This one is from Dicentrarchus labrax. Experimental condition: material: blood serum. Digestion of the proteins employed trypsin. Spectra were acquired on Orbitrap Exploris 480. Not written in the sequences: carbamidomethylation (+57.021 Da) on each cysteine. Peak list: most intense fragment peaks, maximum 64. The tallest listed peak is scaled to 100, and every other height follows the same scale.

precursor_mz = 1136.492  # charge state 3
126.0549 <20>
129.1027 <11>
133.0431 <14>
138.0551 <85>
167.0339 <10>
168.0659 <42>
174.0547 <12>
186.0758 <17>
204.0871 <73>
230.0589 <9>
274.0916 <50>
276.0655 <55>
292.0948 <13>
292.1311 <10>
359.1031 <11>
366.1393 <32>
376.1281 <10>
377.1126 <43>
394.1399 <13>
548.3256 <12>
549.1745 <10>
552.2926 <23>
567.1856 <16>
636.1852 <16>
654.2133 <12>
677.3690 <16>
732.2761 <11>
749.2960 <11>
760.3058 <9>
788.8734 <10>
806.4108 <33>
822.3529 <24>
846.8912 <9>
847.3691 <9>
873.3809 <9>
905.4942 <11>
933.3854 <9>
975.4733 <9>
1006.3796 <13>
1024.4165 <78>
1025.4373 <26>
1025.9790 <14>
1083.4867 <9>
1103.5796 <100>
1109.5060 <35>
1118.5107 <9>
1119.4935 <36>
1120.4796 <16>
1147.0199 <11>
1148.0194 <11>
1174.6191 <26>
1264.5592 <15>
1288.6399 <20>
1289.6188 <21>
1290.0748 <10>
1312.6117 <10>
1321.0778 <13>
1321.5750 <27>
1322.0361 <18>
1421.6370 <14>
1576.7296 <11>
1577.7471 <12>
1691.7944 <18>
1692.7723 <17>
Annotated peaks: 129.1027 -> y1-H2O, 133.0431 -> a1, 276.0655 -> b2, 292.0948 -> int(SM[Oxidation]G), 359.1031 -> b3-H2O, 377.1126 -> b3, 548.3256 -> y4, 549.1745 -> b4-H2O, 552.2926 -> y9^2, 567.1856 -> b4, 654.2133 -> b5, 677.3690 -> y5, 749.2960 -> b6-H2O, 788.8734 -> y13^2, 806.4108 -> y6, 1103.5796 -> y9, 1109.5060 -> y20-H2O^2, 1118.5107 -> y20^2, 1147.0199 -> y21^2, 1174.6191 -> y10, 1288.6399 -> y11, 1321.0778 -> y24^2, 1321.5750 -> y24^2 iso1, 1576.7296 -> y13, 1691.7944 -> y14
Matches:
1. CDTW[Trp->Kynurenin]SINSM[Oxidation]GADGTTVDCQNAPTVEECLKK [probable, 90%]
Cleavages seen: 15 of 29; Measured neutral mass: 3406.454 Da